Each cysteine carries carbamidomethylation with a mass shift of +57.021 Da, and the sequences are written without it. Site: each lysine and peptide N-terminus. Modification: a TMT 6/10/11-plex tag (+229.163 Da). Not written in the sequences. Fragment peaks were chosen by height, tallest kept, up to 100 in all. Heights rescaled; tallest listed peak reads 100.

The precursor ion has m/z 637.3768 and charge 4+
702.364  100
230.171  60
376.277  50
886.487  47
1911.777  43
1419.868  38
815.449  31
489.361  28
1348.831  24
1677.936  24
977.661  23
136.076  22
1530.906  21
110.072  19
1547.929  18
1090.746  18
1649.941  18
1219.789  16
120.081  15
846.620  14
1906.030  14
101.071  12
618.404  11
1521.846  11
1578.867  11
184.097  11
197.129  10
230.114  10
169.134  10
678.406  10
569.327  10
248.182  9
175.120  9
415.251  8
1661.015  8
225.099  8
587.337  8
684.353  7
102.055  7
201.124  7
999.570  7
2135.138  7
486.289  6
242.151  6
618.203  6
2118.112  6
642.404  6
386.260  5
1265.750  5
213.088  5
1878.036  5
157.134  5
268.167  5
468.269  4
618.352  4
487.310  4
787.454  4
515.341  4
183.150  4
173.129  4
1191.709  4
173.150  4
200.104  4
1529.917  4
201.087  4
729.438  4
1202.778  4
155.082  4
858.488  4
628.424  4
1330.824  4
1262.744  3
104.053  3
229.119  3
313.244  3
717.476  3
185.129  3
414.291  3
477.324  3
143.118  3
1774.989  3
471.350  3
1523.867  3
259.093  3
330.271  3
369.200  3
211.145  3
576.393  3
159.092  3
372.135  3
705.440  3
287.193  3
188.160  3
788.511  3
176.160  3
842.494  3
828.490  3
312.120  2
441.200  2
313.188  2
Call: GQATDIAIQAEEIMKLK (firm, 99%)
Modified residues: only the fixed ones | Elemental formula: C104[13C]12H199N24[15N]3O33S | Calculated mass: 2545.4758 Da | Precursor mass error: +0.9 ppm | Share of listed intensity explained: 60% | Bond coverage: 16 of 16 | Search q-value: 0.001 | Protein match: ATP-dependent Clp protease proteolytic subunit, mitochondrial (CLPP, Q16740) | Position in protein: 186-202 | Species: Homo sapiens | Neutral mass: 2545.478 Da | Residues whose order the peaks leave open: none
Explained peaks: 376.277 (y1) | 489.361 (y2) | 846.620 (y3) | 977.661 (y4) | 1090.746 (y5) | 1219.789 (y6) | 1348.831 (y7) | 1419.868 (y8) | 1547.929 (y9) | 1661.015 (y10) | 287.193 (b1) | 415.251 (b2) | 486.289 (b3) | 587.337 (b4) | 702.364 (b5) | 815.449 (b6) | 886.487 (b7) | 999.570 (b8) | 471.350 (y2-H2O) | 1330.824 (y7-H2O) | 1529.917 (y9-H2O) | 1530.906 (y9-NH3) | 569.327 (b4-H2O) | 684.353 (b5-H2O) | 787.454 (a6) | 858.488 (a7) | 157.134 (int IA-CO) | 185.129 (int IA) | 200.104 (int QA) | 201.087 (int AE) | 201.124 (int DI-CO) | 229.119 (int DI) | 242.151 (int IQ) | 259.093 (int EE) | 313.188 (int AIQ) | 101.071 (immonium Q) | 102.055 (immonium E) | 104.053 (immonium M) | 230.171 (whole tag)

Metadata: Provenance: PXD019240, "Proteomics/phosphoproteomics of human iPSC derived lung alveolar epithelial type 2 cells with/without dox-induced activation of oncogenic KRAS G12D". This sample is of Homo sapiens origin. The sample: strain: iPSC line with NKX2-1 GFP and SFTPC tdTomato reporters; material: iPSC-derived alveolar epithelial type 2 cells; genotype: doxycycline-inducible KRAS G12D in AAVS1; extract: whole proteome; tmt mix: doxycycline vs vehicle. Protease used: trypsin. Instrument of acquisition: Q Exactive HF-X. Note that fragments of known charge are reported as if singly charged.